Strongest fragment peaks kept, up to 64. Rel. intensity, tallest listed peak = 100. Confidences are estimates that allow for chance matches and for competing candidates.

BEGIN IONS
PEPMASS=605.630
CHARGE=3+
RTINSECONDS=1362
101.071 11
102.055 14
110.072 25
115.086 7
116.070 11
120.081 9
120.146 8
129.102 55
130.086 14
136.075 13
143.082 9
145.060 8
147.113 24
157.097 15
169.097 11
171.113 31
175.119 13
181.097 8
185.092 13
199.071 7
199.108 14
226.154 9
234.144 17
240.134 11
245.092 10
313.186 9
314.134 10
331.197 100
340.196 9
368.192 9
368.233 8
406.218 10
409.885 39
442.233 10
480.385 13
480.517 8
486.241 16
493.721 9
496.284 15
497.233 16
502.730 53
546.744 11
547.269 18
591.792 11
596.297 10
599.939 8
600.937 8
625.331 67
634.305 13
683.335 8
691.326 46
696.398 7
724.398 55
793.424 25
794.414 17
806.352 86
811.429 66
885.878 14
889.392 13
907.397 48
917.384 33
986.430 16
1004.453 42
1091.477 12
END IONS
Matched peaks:
147.113: y1 +K
234.144: y2 +S
331.197: y3 +P
547.269: y5 +SE
634.305: y6 +S
691.326: y7 +G
806.352: y8 +N(deam)
907.397: y9 +T
1004.453: y10 +P
502.730: y10 2+
1091.477: y11 +S
226.154: b2 +KP
368.233: b4 +AA
496.284: b5 +Q
625.331: b6 +E
724.398: b7 +V
811.429: b8 +S
406.218: b8 2+
129.102: y1-H2O
130.086: y1-NH3
313.186: y3-H2O
157.097: y3-H2O 2+
442.233: y4-H2O
889.392: y9-H2O
493.721: y10-H2O 2+
240.134: b5-NH3 2+
793.424: b8-H2O
696.398: a7
115.086: internal AA-CO
143.082: internal AA
145.060: internal GS
169.097: internal PA
171.113: internal PT-CO
181.097: internal PT-H2O
185.092: internal SP
199.108: internal PT
314.134: internal PTN(deam)
368.192: internal PAAQ
497.233: internal PAAQE
101.071: immonium Q
102.055: immonium E
Plausible peptides:
- KPAAQEVSPTN(deam)GSSEPSK | 0.99
Molecular formula: C75H123N21O31
Explained intensity: 76%
Cleavages seen: 14 of 17
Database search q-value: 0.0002
Measured neutral mass: 1813.868 Da
Residues the ladder does not order: K1-P2, S14-E15

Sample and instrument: Species of origin: Drosophila melanogaster. Protease used: trypsin. MS/MS on Q Exactive, fragmentation by HCD.